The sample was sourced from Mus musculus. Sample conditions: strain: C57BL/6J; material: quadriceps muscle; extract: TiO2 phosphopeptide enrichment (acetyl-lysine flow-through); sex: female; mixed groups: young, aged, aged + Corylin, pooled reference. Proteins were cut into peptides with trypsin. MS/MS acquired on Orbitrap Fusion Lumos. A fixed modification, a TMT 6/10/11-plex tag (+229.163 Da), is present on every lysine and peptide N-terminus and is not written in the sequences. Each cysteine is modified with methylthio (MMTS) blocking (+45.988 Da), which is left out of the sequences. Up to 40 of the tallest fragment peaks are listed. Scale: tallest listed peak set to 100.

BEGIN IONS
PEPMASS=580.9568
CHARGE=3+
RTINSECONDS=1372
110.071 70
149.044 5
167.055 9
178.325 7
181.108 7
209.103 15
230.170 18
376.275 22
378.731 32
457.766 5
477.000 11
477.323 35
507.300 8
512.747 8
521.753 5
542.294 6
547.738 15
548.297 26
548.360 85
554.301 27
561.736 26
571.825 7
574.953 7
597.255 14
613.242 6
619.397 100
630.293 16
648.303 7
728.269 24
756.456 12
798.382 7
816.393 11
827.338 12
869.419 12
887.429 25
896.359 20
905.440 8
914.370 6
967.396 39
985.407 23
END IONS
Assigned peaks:
| m/z | ion |
|---|---|
| 619.397 | y4 |
| 548.360 | y3 |
| 110.071 | imm(H) |
| 967.396 | b7-H2O |
| 477.323 | y2 |
| 378.731 | y5++ |
| 548.297 | precursor-H3PO4+++ |
| 561.736 | b8++ |
| 887.429 | b7-H3PO4 |
| 728.269 | b4 |
| 985.407 | b7 |
| 376.275 | y1 |
| 896.359 | b6-H2O |
| 230.170 | whole tag |
| 630.293 | b4-H3PO4 |
| 209.103 | internal AH |
| 597.255 | b9++ |
| 756.456 | y5 |
| 827.338 | b5 |
| 816.393 | b6-H3PO4 |
| 512.747 | b8-H3PO4++ |
| 507.300 | y8++ |
| 574.953 | precursor-H2O+++ |
| 181.108 | internal AH-CO |
| 914.370 | b6 |
| 613.242 | b3 |
| 457.766 | y7++ |
Best hit: S[Phospho]SEDVSAHAATK
Estimated probability: 75%
Competing matches: SS[Phospho]EDVSAHAATK 20%
Protein: SH2B adapter protein 2 (Sh2b2, Q9JID9); Residues: 106-117; Observed mass: 1739.849 Da